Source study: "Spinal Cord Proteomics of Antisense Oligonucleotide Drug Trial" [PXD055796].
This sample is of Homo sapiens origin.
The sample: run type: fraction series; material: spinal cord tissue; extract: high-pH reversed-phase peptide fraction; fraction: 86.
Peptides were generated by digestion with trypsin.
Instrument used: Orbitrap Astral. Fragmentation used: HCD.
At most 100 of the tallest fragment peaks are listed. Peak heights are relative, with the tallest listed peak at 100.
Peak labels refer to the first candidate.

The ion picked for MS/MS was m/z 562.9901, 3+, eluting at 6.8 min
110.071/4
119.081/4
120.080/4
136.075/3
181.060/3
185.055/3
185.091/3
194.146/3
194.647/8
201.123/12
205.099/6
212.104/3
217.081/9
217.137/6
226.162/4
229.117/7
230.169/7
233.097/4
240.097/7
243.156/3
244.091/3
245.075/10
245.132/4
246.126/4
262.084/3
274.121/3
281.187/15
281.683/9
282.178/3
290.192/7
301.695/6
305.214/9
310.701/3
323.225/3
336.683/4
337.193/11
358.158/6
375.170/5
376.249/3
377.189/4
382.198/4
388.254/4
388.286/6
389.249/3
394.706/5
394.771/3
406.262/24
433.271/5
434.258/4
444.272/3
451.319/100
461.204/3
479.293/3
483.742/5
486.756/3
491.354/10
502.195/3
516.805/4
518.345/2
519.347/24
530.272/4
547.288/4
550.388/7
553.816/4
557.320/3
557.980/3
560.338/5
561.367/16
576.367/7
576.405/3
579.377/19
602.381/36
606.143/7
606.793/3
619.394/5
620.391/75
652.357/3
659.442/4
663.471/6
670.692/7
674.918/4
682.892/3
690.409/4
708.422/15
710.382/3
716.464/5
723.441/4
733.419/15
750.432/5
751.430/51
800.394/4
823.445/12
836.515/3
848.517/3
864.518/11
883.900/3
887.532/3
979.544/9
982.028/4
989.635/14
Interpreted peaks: y1 +K[TMTpro] = 451.32, y1++ = 226.16, y2 +Q = 579.38, y2++ = 290.19, y3 +E = 708.42, y4 +D = 823.45, b1 +[TMTpro]-T = 406.26, b2 +I = 519.35, b3 +T = 620.39, b4 +M = 751.43, b5 +L = 864.52, b6 +D = 979.54, y2-H2O = 561.37, y2-NH3++ = 281.68, y3-H2O = 690.41, b3-H2O = 602.38, b4-H2O = 733.42, a2 = 491.35, a4 = 723.44, p-NH3+++ = 557.32, int LD-CO = 201.12, int TM-CO = 205.10, int DE-CO = 217.08, int ML-CO = 217.14, int LD = 229.12, int TM = 233.10, int DE = 245.08, int ML = 245.13, int LDE = 358.16, int TMLD = 461.20, intact tag = 305.21
Best candidate: [TMTpro]-TITMLDEQK[TMTpro]
Certainty: firm, 99%
Alternatives: none
Formula: C61[13C]14H129N13[15N]4O23S; Mass error: -2.0 ppm; Matched intensity: 64%; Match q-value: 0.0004; Protein: Synaptosomal-associated protein 23 (SNAP23, O00161); Taxon: Homo sapiens